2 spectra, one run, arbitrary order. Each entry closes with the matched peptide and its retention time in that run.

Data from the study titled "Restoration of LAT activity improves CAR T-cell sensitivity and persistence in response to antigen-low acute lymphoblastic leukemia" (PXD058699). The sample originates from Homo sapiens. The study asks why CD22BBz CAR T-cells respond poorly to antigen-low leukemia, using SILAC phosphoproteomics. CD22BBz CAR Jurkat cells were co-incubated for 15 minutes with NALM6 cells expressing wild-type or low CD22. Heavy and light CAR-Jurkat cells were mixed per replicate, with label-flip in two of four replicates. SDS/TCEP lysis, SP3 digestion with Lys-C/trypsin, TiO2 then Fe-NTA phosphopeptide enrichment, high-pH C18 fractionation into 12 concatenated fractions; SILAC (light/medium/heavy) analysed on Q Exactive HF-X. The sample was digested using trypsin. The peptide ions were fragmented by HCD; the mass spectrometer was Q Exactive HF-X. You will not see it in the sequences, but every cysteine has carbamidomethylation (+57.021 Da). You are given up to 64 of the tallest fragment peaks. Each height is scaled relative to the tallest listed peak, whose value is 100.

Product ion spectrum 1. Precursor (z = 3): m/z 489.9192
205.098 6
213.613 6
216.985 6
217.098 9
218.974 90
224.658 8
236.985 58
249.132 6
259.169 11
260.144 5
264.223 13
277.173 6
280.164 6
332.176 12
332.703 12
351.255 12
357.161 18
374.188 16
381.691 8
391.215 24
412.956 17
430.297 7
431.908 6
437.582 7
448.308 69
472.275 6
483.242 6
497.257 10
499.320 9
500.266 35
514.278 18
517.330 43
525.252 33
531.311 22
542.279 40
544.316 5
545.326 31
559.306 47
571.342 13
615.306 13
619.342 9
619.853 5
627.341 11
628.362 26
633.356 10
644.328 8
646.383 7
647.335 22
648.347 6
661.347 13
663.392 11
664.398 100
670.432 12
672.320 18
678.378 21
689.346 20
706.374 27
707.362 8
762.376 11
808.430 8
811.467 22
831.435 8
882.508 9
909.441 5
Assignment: NNR[Label:13C(6)]PAFFS[Phospho]PSLK[Label:2H(4)]
Chance of being right: 0.99
Fragment matches:
205.098 6 ?
213.613 6 ?
216.985 6 ?
217.098 9 ?
218.974 90 ?
224.658 8 y4²⁺
236.985 58 ?
249.132 6 ?
259.169 11 y5-H3PO4²⁺
260.144 5 ?
264.223 13 y2
277.173 6 int. NR[Label:13C(6)]
280.164 6 ?
332.176 12 ?
332.703 12 y6-H3PO4²⁺
351.255 12 y3
357.161 18 ?
374.188 16 b3-NH3
381.691 8 y6²⁺
391.215 24 b3
412.956 17 ?
430.297 7 y4-H2O
431.908 6 ?
437.582 7 ?
448.308 69 y4
472.275 6 ?
483.242 6 ?
497.257 10 ?
499.320 9 ?
500.266 35 ?
514.278 18 ?
517.330 43 y5-H3PO4
525.252 33 ?
531.311 22 a5
542.279 40 b5-NH3
544.316 5 ?
545.326 31 ?
559.306 47 b5
571.342 13 y10-H3PO4²⁺
615.306 13 y5
619.342 9 ?
619.853 5 ?
627.341 11 ?
628.362 26 y11-H3PO4²⁺
633.356 10 ?
644.328 8 ?
646.383 7 ?
647.335 22 ?
648.347 6 ?
661.347 13 ?
663.392 11 ?
664.398 100 y6-H3PO4
670.432 12 ?
672.320 18 ?
678.378 21 a6
689.346 20 b6-NH3
706.374 27 b6
707.362 8 ?
762.376 11 y6
808.430 8 ?
811.467 22 y7-H3PO4
831.435 8 ?
882.508 9 y8-H3PO4
909.441 5 y7
RT: 69.4 min

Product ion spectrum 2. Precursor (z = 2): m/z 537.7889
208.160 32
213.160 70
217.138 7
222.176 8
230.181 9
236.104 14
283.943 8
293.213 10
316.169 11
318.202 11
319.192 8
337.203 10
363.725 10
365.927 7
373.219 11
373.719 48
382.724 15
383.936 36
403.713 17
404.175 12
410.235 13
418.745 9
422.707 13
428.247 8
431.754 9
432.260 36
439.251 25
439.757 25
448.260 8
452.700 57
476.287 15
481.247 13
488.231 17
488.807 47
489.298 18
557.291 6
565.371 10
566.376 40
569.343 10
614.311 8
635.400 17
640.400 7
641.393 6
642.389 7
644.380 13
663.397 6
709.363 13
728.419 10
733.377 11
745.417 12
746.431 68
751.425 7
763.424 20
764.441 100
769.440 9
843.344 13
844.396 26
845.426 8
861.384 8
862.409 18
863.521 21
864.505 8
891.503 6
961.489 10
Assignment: LVES[Phospho]PK[Label:2H(4)]EGK[Label:2H(4)]
Chance of being right: 0.99
Fragment matches:
208.160 32 y2
213.160 70 b2
217.138 7 ?
222.176 8 ?
230.181 9 int. PK[Label:2H(4)]
236.104 14 ?
283.943 8 ?
293.213 10 ?
316.169 11 ?
318.202 11 y6-H3PO4²⁺
319.192 8 y3-H2O
337.203 10 y3
363.725 10 ?
365.927 7 ?
373.219 11 ?
373.719 48 ?
382.724 15 y7-H3PO4²⁺
383.936 36 ?
403.713 17 ?
404.175 12 ?
410.235 13 ?
418.745 9 ?
422.707 13 y7-H2O²⁺
428.247 8 ?
431.754 9 ?
432.260 36 y8-H3PO4²⁺
439.251 25 ?
439.757 25 ?
448.260 8 ?
452.700 57 ?
476.287 15 ?
481.247 13 y8²⁺
488.231 17 ?
488.807 47 ?
489.298 18 ?
557.291 6 ?
565.371 10 ?
566.376 40 y5
569.343 10 ?
614.311 8 ?
635.400 17 y6-H3PO4
640.400 7 b6-H3PO4
641.393 6 ?
642.389 7 ?
644.380 13 ?
663.397 6 ?
709.363 13 ?
728.419 10 ?
733.377 11 y6
745.417 12 ?
746.431 68 ?
751.425 7 ?
763.424 20 ?
764.441 100 y7-H3PO4
769.440 9 b7-H3PO4
843.344 13 ?
844.396 26 ?
845.426 8 ?
861.384 8 ?
862.409 18 y7
863.521 21 ?
864.505 8 ?
891.503 6 ?
961.489 10 y8
RT: 24.0 min